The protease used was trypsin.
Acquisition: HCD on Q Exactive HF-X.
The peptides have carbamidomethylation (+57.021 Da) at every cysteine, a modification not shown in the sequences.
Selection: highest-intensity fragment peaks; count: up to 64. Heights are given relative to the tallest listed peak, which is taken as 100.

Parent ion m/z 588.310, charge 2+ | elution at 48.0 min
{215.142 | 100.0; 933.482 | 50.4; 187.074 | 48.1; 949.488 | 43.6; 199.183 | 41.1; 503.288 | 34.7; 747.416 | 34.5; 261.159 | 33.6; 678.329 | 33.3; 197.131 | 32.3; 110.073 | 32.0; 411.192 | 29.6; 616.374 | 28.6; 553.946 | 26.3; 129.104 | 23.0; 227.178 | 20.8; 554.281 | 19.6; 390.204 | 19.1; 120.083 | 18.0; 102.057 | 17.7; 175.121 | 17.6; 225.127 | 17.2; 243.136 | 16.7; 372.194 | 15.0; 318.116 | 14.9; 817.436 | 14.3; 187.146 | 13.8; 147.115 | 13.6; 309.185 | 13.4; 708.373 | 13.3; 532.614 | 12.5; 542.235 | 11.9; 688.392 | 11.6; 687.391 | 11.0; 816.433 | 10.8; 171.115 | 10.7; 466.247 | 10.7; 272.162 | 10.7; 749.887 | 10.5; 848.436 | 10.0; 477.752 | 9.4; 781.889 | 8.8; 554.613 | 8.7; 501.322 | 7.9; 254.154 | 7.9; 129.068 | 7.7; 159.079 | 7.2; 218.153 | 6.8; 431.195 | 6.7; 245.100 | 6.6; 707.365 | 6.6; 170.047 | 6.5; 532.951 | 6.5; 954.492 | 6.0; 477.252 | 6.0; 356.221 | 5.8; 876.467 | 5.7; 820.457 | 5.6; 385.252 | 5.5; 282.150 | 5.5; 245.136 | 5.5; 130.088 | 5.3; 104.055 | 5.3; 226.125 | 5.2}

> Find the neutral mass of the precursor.
Take the m/z, subtract 1.00728, multiply what remains by 2, and you get 1174.605 Da.

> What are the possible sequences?
- EIGEMLLENK (prob. 99%)

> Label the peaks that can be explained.
102.06 -> a1 | 104.06 -> immonium M | 129.10 -> y1-H2O | 130.09 -> y1-NH3 | 147.12 -> y1 | 159.08 -> int. GE-CO | 171.12 -> int. IG | 187.07 -> int. GE | 199.18 -> int. LL-CO | 215.14 -> a2 | 225.13 -> b2-H2O | 227.18 -> int. LL | 243.14 -> b2 | 245.14 -> int. ML | 261.16 -> y2 | 272.16 -> a3 | 282.15 -> b3-H2O | 318.12 -> int. GEM | 356.22 -> int. LLE | 372.19 -> y3-H2O | 390.20 -> y3 | 411.19 -> b4-H2O | 503.29 -> y4 | 542.24 -> b5-H2O | 616.37 -> y5 | 747.42 -> y6 | 876.47 -> y7 | 933.48 -> y8